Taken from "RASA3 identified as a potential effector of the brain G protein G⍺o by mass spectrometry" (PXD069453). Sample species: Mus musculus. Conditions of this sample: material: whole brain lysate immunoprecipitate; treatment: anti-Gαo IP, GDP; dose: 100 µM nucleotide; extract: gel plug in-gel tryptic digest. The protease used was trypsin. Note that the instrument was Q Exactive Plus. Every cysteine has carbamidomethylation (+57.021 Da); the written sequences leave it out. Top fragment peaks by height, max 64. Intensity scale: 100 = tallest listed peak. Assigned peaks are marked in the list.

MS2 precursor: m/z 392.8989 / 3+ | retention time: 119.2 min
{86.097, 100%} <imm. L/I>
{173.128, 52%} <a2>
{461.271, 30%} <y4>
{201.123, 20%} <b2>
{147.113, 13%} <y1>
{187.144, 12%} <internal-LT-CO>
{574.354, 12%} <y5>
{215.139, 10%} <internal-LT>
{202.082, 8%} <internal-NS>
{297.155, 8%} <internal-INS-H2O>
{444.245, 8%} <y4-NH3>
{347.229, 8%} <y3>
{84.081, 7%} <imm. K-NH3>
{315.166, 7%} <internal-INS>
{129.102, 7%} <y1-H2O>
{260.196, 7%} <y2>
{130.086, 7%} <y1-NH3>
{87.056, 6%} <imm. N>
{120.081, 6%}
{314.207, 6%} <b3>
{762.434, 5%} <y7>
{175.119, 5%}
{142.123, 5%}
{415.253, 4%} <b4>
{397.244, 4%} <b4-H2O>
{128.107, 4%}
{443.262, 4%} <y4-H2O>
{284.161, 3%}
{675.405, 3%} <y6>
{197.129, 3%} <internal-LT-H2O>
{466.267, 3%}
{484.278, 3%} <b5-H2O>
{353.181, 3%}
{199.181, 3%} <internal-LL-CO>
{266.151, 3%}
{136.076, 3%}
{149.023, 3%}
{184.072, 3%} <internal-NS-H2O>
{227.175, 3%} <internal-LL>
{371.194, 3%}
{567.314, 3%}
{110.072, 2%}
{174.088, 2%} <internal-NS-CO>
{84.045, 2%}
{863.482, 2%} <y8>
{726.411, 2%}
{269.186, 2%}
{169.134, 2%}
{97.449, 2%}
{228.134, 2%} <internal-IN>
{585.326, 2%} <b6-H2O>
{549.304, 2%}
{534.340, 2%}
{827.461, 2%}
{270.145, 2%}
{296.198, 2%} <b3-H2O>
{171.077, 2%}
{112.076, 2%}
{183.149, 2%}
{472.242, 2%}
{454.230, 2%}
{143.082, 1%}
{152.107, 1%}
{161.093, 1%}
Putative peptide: SLLTSTINSIK
Confidence in the match: 99%
Competing matches: -
Chemical formula: C51H93N13O18
Theoretical neutral mass: 1175.6762 Da
Precursor mass error: -1.1 ppm
Intensity explained: 83%
Backbone bonds with an ion: 9 of 10
Protein match: Unconventional myosin-Va (Myo5a, Q99104)
Residues: 1529-1539
Taxon: Mus musculus
Neutral mass: 1175.675 Da
Residues the ladder does not order: S1-L2